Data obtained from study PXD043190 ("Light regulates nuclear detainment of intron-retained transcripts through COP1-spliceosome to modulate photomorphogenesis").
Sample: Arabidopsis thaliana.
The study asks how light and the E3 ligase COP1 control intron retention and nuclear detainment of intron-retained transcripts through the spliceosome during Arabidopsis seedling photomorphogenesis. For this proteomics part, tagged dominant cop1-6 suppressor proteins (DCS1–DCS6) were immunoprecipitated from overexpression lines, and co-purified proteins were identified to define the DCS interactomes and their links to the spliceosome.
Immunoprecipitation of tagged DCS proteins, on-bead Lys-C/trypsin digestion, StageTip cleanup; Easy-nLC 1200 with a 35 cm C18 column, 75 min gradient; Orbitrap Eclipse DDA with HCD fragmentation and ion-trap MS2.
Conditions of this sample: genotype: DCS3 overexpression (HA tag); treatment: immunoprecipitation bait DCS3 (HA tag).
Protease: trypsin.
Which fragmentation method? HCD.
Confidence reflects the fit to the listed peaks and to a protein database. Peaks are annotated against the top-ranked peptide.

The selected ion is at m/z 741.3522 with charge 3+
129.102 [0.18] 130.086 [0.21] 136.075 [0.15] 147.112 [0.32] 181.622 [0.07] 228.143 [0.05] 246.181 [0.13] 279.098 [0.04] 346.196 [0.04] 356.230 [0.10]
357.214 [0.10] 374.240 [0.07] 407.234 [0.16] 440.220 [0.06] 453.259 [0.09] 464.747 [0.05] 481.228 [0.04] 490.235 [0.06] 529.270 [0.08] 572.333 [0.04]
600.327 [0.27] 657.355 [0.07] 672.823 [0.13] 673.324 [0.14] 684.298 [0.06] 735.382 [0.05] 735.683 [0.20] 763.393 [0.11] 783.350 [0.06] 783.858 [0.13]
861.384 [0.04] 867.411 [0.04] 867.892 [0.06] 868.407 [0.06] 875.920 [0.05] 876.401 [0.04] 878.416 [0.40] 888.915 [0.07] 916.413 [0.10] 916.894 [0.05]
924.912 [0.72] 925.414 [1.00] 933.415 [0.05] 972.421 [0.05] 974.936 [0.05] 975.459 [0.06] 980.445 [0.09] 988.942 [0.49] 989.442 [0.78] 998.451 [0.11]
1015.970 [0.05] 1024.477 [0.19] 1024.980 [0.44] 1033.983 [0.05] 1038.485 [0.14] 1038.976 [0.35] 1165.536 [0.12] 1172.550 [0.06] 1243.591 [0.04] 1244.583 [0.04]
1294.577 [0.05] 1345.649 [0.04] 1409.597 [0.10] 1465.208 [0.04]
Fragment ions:
* 129.102 = y1-H2O+
* 130.086 = y1-NH3+
* 136.075 = Y immonium
* 147.112 = y1+
* 228.143 = b2+
* 246.181 = y2+
* 279.098 = internal-YD
* 356.230 = y3-H2O+
* 357.214 = y3-NH3+
* 374.240 = y3+
* 407.234 = y7++
* 453.259 = b5+
* 464.747 = y8++
* 481.228 = b9-H2O++
* 490.235 = b9++
* 529.270 = y9++
* 572.333 = a6+
* 600.327 = b6+
* 657.355 = y6+
* 672.823 = y12++
* 673.324 = y12++ isotope
* 735.683 = p-NH3+++
* 763.393 = b7+
* 783.350 = b14++
* 861.384 = b8-NH3+
* 867.411 = b16++
* 876.401 = y15-H2O++
* 878.416 = b8+
* 916.413 = b17-NH3++
* 924.912 = b17++
* 925.414 = b17++ isotope
* 988.942 = b18++
* 989.442 = y18-NH3++
* 1024.477 = y19-H2O++
* 1024.980 = y19-NH3++
* 1038.485 = b19++
* 1165.536 = b11+
* 1172.550 = y10+
* 1243.591 = y11+
* 1294.577 = b12+
* 1409.597 = b13+
Top hit: RAPAGFYDTADEDRPADQVK
Reliability: 0.99
Modified residues: none
Formula: C95H144N28O34
Calculated monoisotopic mass: 2221.0400 Da
Precursor mass error: -2.3 ppm
Explained intensity: 82%
Bonds covered: 15 of 19
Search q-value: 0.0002